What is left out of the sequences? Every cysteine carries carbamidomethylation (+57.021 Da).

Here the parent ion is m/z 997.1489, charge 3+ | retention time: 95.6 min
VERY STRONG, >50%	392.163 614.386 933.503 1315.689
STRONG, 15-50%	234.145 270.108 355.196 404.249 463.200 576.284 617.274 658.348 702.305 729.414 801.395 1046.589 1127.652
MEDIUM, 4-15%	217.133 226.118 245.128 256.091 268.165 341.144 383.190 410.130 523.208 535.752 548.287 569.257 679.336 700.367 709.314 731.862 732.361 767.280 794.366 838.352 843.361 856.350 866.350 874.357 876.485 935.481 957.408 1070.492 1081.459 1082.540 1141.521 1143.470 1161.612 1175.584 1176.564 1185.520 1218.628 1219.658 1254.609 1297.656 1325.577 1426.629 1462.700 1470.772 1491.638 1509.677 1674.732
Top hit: AIPFM[Oxidation]PQPENLDGTM[Oxidation]PGDIGFDPLGLSK
Chance of being right: 99%
PTMs: oxidation on M5 and oxidation on M15
Monoisotopic mass: 2988.4249 Da
Mass error: -0.0 ppm
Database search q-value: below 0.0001
From protein: Light harvesting complex protein (LHCP49, D7G3A4)
Position in protein: 42-69
Taxon: Ectocarpus siliculosus
Residues the ladder does not order: A1-M5, P6-Q7, P8-N10, D12-T14, P23-L24, G25-L26, S27-K28
Explained peaks:
  234.145 y2
  404.249 y4
  614.386 y6
  729.414 y7
  876.485 y8
  933.503 y9
  1046.589 y10
  1161.612 y11
  1218.628 y12
  1315.689 y13
  658.348 y13(2+)
  731.862 y14(2+)
  576.284 b5
  801.395 b7
  1141.521 b10
  1254.609 b11
  1674.732 b15
  548.287 a5
  217.133 int(PF-CO)
  226.118 int(PQ)
  245.128 int(PF)
  268.165 int(PLG)
  270.108 int(PGD)
  341.144 int(PEN)
  383.190 int(PGDI)
  392.163 int(PFM[Oxidation])
  569.257 int(PENLD)
  617.274 int(PFM[Oxidation]PQ)
  679.336 int(PQPENL)
  732.361 y14(2+)+i

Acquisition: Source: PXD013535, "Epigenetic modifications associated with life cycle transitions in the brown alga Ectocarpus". Taxonomy: Ectocarpus siliculosus. Digestion protease: trypsin. Acquired on Q Exactive HF-X with HCD.